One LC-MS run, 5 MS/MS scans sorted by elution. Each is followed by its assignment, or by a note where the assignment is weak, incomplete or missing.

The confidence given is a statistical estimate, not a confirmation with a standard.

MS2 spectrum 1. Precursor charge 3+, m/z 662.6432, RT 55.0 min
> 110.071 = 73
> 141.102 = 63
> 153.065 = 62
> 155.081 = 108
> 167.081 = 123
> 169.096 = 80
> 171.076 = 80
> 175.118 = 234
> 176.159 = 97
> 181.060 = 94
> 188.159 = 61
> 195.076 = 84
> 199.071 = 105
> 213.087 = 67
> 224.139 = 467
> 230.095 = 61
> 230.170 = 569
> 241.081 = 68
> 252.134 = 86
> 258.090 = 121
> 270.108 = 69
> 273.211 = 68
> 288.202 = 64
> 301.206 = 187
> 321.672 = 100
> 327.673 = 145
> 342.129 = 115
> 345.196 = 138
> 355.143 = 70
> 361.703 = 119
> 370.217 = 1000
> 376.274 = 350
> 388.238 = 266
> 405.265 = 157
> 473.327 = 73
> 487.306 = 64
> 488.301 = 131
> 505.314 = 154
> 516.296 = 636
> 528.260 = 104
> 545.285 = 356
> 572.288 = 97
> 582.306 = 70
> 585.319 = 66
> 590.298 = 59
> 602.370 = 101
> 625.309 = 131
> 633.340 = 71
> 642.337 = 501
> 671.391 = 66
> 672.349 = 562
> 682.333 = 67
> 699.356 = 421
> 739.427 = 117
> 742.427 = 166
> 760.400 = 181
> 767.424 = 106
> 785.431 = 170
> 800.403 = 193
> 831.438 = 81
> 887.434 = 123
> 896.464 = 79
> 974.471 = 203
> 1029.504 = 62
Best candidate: [TMT6plex]-ASQSS[Phospho]LESSTGPPC[Carbamidomethyl]IR
Assignment confidence: 55%
Also possible: [TMT6plex]-ASQS[Phospho]SLESSTGPPC[Carbamidomethyl]IR, probability 40%
Fragment ions (top candidate):
> 110.071 = 73 "?"
> 141.102 = 63 "?"
> 153.065 = 62 "?"
> 155.081 = 108 "int(GP)"
> 167.081 = 123 "?"
> 169.096 = 80 "?"
> 171.076 = 80 "?"
> 175.118 = 234 "y1"
> 176.159 = 97 "?"
> 181.060 = 94 "?"
> 188.159 = 61 "?"
> 195.076 = 84 "?"
> 199.071 = 105 "?"
> 213.087 = 67 "?"
> 224.139 = 467 "?"
> 230.095 = 61 "int(PC[Carbamidomethyl]-CO)"
> 230.170 = 569 "intact tag"
> 241.081 = 68 "?"
> 252.134 = 86 "int(GPP)"
> 258.090 = 121 "int(PC[Carbamidomethyl])"
> 270.108 = 69 "?"
> 273.211 = 68 "a1"
> 288.202 = 64 "y2"
> 301.206 = 187 "b1"
> 321.672 = 100 "y5^2+"
> 327.673 = 145 "?"
> 342.129 = 115 "?"
> 345.196 = 138 "?"
> 355.143 = 70 "int(PPC[Carbamidomethyl])"
> 361.703 = 119 "?"
> 370.217 = 1000 "?"
> 376.274 = 350 "?"
> 388.238 = 266 "b2"
> 405.265 = 157 "?"
> 473.327 = 73 "?"
> 487.306 = 64 "?"
> 488.301 = 131 "a3"
> 505.314 = 154 "?"
> 516.296 = 636 "b3"
> 528.260 = 104 "y4-NH3"
> 545.285 = 356 "y4"
> 572.288 = 97 "?"
> 582.306 = 70 "?"
> 585.319 = 66 "b4-H2O"
> 590.298 = 59 "?"
> 602.370 = 101 "?"
> 625.309 = 131 "y5-NH3"
> 633.340 = 71 "?"
> 642.337 = 501 "y5"
> 671.391 = 66 "?"
> 672.349 = 562 "b5-H3PO4"
> 682.333 = 67 "y6-NH3"
> 699.356 = 421 "y6"
> 739.427 = 117 "?"
> 742.427 = 166 "?"
> 760.400 = 181 "?"
> 767.424 = 106 "?"
> 785.431 = 170 "b6-H3PO4"
> 800.403 = 193 "y7"
> 831.438 = 81 "?"
> 887.434 = 123 "y8"
> 896.464 = 79 "?"
> 974.471 = 203 "y9"
> 1029.504 = 62 "?"

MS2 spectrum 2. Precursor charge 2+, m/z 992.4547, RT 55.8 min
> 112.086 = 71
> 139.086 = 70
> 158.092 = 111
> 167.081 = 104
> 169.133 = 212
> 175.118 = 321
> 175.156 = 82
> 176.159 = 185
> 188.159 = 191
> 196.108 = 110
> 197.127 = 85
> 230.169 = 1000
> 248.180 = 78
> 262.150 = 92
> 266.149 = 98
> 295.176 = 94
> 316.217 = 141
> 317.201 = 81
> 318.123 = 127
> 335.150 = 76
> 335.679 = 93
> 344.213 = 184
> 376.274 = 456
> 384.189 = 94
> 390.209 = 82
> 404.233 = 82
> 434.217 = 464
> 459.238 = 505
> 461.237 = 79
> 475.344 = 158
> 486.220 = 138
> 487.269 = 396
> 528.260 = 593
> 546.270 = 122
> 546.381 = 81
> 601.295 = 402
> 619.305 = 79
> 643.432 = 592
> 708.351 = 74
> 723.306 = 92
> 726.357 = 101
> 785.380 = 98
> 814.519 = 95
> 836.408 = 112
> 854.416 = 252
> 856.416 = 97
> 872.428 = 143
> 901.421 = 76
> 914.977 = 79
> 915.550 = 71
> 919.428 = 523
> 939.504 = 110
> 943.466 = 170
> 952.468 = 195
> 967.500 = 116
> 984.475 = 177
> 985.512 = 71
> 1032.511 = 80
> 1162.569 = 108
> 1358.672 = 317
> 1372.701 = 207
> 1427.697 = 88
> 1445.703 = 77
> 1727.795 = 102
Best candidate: [TMT6plex]-NDS[Phospho]PTQIPVSSDVC[Carbamidomethyl]R
Assignment confidence: 85%
Also possible: [TMT6plex]-NDSPT[Phospho]QIPVSSDVC[Carbamidomethyl]R, probability 15%
Fragment ions (top candidate):
> 112.086 = 71 "Imm-R-NH3"
> 139.086 = 70 "?"
> 158.092 = 111 "y1-NH3"
> 167.081 = 104 "?"
> 169.133 = 212 "?"
> 175.118 = 321 "y1"
> 175.156 = 82 "?"
> 176.159 = 185 "?"
> 188.159 = 191 "?"
> 196.108 = 110 "?"
> 197.127 = 85 "?"
> 230.169 = 1000 "intact tag"
> 248.180 = 78 "?"
> 262.150 = 92 "?"
> 266.149 = 98 "?"
> 295.176 = 94 "?"
> 316.217 = 141 "a1"
> 317.201 = 81 "?"
> 318.123 = 127 "y2-NH3"
> 335.150 = 76 "y2"
> 335.679 = 93 "?"
> 344.213 = 184 "b1"
> 376.274 = 456 "?"
> 384.189 = 94 "?"
> 390.209 = 82 "?"
> 404.233 = 82 "?"
> 434.217 = 464 "y3"
> 459.238 = 505 "b2"
> 461.237 = 79 "?"
> 475.344 = 158 "?"
> 486.220 = 138 "int(PVSSD)"
> 487.269 = 396 "?"
> 528.260 = 593 "b3-H3PO4"
> 546.270 = 122 "?"
> 546.381 = 81 "?"
> 601.295 = 402 "?"
> 619.305 = 79 "?"
> 643.432 = 592 "?"
> 708.351 = 74 "?"
> 723.306 = 92 "y6"
> 726.357 = 101 "b5-H3PO4"
> 785.380 = 98 "?"
> 814.519 = 95 "?"
> 836.408 = 112 "?"
> 854.416 = 252 "b6-H3PO4"
> 856.416 = 97 "?"
> 872.428 = 143 "?"
> 901.421 = 76 "y8-H2O"
> 914.977 = 79 "?"
> 915.550 = 71 "?"
> 919.428 = 523 "y8"
> 939.504 = 110 "?"
> 943.466 = 170 "p-H3PO4^2+"
> 952.468 = 195 "?"
> 967.500 = 116 "b7-H3PO4"
> 984.475 = 177 "?"
> 985.512 = 71 "?"
> 1032.511 = 80 "y9"
> 1162.569 = 108 "?"
> 1358.672 = 317 "y12"
> 1372.701 = 207 "?"
> 1427.697 = 88 "y13-H3PO4"
> 1445.703 = 77 "?"
> 1727.795 = 102 "?"

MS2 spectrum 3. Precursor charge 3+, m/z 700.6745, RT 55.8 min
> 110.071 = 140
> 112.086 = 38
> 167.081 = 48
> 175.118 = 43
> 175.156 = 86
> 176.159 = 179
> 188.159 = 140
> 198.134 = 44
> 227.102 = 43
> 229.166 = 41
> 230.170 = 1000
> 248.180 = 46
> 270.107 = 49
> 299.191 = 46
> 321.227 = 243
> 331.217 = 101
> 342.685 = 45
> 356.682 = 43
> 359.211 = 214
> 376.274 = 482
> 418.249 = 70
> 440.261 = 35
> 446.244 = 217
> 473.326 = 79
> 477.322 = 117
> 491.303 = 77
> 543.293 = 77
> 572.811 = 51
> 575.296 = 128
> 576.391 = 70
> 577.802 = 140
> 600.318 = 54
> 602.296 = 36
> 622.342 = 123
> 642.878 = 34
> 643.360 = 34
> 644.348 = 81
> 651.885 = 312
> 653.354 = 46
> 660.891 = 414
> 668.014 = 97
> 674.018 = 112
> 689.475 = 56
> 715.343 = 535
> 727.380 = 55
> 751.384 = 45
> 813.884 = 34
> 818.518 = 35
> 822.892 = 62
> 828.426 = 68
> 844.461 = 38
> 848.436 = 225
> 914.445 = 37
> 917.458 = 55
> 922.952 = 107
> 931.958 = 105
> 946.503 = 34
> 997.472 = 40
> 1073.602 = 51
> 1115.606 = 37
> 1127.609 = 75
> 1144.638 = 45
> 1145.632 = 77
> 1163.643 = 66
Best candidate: [TMT6plex]-ESPGDLTRS[Phospho]PEMDK[TMT6plex]
Assignment confidence: 95%
Fragment ions:
> 110.071 = 140 "?"
> 112.086 = 38 "Imm-R-NH3"
> 167.081 = 48 "?"
> 175.118 = 43 "?"
> 175.156 = 86 "?"
> 176.159 = 179 "?"
> 188.159 = 140 "?"
> 198.134 = 44 "?"
> 227.102 = 43 "?"
> 229.166 = 41 "?"
> 230.170 = 1000 "intact tag"
> 248.180 = 46 "?"
> 270.107 = 49 "int(PGD)"
> 299.191 = 46 "?"
> 321.227 = 243 "?"
> 331.217 = 101 "a1"
> 342.685 = 45 "?"
> 356.682 = 43 "?"
> 359.211 = 214 "b1"
> 376.274 = 482 "y1"
> 418.249 = 70 "a2"
> 440.261 = 35 "?"
> 446.244 = 217 "b2"
> 473.326 = 79 "?"
> 477.322 = 117 "?"
> 491.303 = 77 "y2"
> 543.293 = 77 "b3"
> 572.811 = 51 "?"
> 575.296 = 128 "?"
> 576.391 = 70 "?"
> 577.802 = 140 "b9-H3PO4^2+"
> 600.318 = 54 "b4"
> 602.296 = 36 "?"
> 622.342 = 123 "y3"
> 642.878 = 34 "?"
> 643.360 = 34 "?"
> 644.348 = 81 "y9-H3PO4^2+"
> 651.885 = 312 "?"
> 653.354 = 46 "?"
> 660.891 = 414 "?"
> 668.014 = 97 "p-H3PO4^3+"
> 674.018 = 112 "?"
> 689.475 = 56 "?"
> 715.343 = 535 "b5"
> 727.380 = 55 "?"
> 751.384 = 45 "y4"
> 813.884 = 34 "b13-H3PO4^2+"
> 818.518 = 35 "?"
> 822.892 = 62 "?"
> 828.426 = 68 "b6"
> 844.461 = 38 "?"
> 848.436 = 225 "y5"
> 914.445 = 37 "?"
> 917.458 = 55 "y6-H3PO4"
> 922.952 = 107 "?"
> 931.958 = 105 "?"
> 946.503 = 34 "?"
> 997.472 = 40 "?"
> 1073.602 = 51 "?"
> 1115.606 = 37 "?"
> 1127.609 = 75 "?"
> 1144.638 = 45 "?"
> 1145.632 = 77 "?"
> 1163.643 = 66 "?"

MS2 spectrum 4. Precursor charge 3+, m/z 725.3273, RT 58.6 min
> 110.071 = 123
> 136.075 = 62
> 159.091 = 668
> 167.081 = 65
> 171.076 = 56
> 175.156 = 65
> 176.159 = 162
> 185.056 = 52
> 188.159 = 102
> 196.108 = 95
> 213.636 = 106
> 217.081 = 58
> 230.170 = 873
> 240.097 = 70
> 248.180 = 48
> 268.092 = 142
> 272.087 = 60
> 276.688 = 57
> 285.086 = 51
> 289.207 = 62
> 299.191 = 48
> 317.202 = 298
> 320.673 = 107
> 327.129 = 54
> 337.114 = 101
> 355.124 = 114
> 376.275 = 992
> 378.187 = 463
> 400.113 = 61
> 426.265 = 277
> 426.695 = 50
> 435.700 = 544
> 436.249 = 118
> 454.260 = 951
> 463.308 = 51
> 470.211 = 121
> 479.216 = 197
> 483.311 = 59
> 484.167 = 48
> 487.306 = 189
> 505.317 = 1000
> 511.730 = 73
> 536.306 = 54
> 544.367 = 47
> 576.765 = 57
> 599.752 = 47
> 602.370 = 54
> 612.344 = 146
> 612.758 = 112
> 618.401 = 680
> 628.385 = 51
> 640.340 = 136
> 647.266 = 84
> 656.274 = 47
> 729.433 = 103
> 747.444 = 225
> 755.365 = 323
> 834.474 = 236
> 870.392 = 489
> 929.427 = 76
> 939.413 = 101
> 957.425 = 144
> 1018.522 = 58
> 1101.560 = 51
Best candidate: [TMT6plex]-SHWDDSTS[Phospho]DSELEK[TMT6plex]
Assignment confidence: 80%
Also possible: [TMT6plex]-SHWDDST[Phospho]SDSELEK[TMT6plex], probability 15%
Fragment ions (top candidate):
> 110.071 = 123 "Imm-H"
> 136.075 = 62 "?"
> 159.091 = 668 "Imm-W"
> 167.081 = 65 "?"
> 171.076 = 56 "?"
> 175.156 = 65 "?"
> 176.159 = 162 "?"
> 185.056 = 52 "?"
> 188.159 = 102 "?"
> 196.108 = 95 "?"
> 213.636 = 106 "?"
> 217.081 = 58 "int(SE)"
> 230.170 = 873 "intact tag"
> 240.097 = 70 "?"
> 248.180 = 48 "?"
> 268.092 = 142 "?"
> 272.087 = 60 "?"
> 276.688 = 57 "?"
> 285.086 = 51 "?"
> 289.207 = 62 "a1"
> 299.191 = 48 "?"
> 317.202 = 298 "b1"
> 320.673 = 107 "b3^2+"
> 327.129 = 54 "?"
> 337.114 = 101 "?"
> 355.124 = 114 "?"
> 376.275 = 992 "y1"
> 378.187 = 463 "b4^2+"
> 400.113 = 61 "?"
> 426.265 = 277 "a2"
> 426.695 = 50 "b5-H2O^2+"
> 435.700 = 544 "b5^2+"
> 436.249 = 118 "b2-H2O"
> 454.260 = 951 "b2"
> 463.308 = 51 "?"
> 470.211 = 121 "b6-H2O^2+"
> 479.216 = 197 "b6^2+"
> 483.311 = 59 "?"
> 484.167 = 48 "?"
> 487.306 = 189 "y2-H2O"
> 505.317 = 1000 "y2"
> 511.730 = 73 "?"
> 536.306 = 54 "?"
> 544.367 = 47 "?"
> 576.765 = 57 "?"
> 599.752 = 47 "?"
> 602.370 = 54 "?"
> 612.344 = 146 "a3"
> 612.758 = 112 "?"
> 618.401 = 680 "y3"
> 628.385 = 51 "?"
> 640.340 = 136 "b3"
> 647.266 = 84 "?"
> 656.274 = 47 "?"
> 729.433 = 103 "y4-H2O"
> 747.444 = 225 "y4"
> 755.365 = 323 "b4"
> 834.474 = 236 "y5"
> 870.392 = 489 "b5"
> 929.427 = 76 "a6"
> 939.413 = 101 "b6-H2O"
> 957.425 = 144 "b6"
> 1018.522 = 58 "y7-H3PO4"
> 1101.560 = 51 "?"

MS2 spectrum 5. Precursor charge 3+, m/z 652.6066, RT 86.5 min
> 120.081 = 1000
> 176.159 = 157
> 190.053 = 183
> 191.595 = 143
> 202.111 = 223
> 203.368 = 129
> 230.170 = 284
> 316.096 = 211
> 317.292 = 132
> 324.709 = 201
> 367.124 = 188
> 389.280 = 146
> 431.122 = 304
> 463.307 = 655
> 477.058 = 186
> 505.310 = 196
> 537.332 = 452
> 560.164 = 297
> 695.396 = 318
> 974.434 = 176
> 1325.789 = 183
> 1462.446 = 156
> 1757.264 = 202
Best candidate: [Acetyl]-M[Oxidation]S[Phospho]GDEMIFDPTMSK[TMT6plex]
Assignment confidence: 90%
Fragment ions:
> 120.081 = 1000 "Imm-F"
> 176.159 = 157 "?"
> 190.053 = 183 "b1"
> 191.595 = 143 "?"
> 202.111 = 223 "?"
> 203.368 = 129 "?"
> 230.170 = 284 "intact tag"
> 316.096 = 211 "b3-H3PO4"
> 317.292 = 132 "?"
> 324.709 = 201 "?"
> 367.124 = 188 "?"
> 389.280 = 146 "?"
> 431.122 = 304 "b4-H3PO4"
> 463.307 = 655 "y2"
> 477.058 = 186 "?"
> 505.310 = 196 "?"
> 537.332 = 452 "?"
> 560.164 = 297 "b5-H3PO4"
> 695.396 = 318 "y4"
> 974.434 = 176 "?"
> 1325.789 = 183 "?"
> 1462.446 = 156 "?"
> 1757.264 = 202 "?"

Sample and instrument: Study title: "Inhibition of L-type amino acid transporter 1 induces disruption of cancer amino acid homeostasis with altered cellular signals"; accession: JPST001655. Sample organism: Homo sapiens. Recorded for this sample: material: biliary tract cancer cells; strain: KKU-055; time: 30 min; extract: Fe(III)-IMAC phosphopeptide enrichment. The peptides result from digestion with trypsin. Acquisition instrument: Q Exactive.